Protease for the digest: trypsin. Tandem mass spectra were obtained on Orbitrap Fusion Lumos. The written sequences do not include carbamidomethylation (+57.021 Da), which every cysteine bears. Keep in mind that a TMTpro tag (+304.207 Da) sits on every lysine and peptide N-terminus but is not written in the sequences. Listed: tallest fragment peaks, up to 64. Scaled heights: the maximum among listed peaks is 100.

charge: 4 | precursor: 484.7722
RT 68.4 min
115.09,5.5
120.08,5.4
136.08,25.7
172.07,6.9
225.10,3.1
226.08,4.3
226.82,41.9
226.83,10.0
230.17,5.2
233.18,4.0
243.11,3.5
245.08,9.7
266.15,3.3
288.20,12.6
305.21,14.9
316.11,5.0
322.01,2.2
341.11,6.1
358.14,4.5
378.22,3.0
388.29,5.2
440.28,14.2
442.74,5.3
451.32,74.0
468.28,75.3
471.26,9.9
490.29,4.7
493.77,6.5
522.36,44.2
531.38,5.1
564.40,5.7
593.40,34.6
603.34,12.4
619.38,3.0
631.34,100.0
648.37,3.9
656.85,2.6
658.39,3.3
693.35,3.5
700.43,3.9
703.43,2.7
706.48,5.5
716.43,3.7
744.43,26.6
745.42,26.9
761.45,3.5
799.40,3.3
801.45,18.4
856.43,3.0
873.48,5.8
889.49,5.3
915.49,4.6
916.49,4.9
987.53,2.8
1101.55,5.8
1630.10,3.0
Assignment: YYLGNADEIAAK
Conf.: confident, 99%
Elemental formula: C76[13C]14H140N16[15N]4O26 | Precursor mass error: -0.1 ppm | Explained intensity: 69% | Bonds covered: 10 of 11 | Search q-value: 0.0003 | Measured neutral mass: 1935.060 Da | Residues whose order the peaks leave open: A6-D7
Peak identities: 136.08 is Imm-Y; 172.07 is int GN; 243.11 is int GNA; 245.08 is int DE; 305.21 is cleaved tag; 316.11 is int ADE; 358.14 is int GNAD; 440.28 is a1; 451.32 is y1; 468.28 is b1; 522.36 is y2; 593.40 is y3; 603.34 is a2; 631.34 is b2; 706.48 is y4; 716.43 is a3; 744.43 is b3; 801.45 is b4; 915.49 is b5; 916.49 is b5 isotope; 1101.55 is b7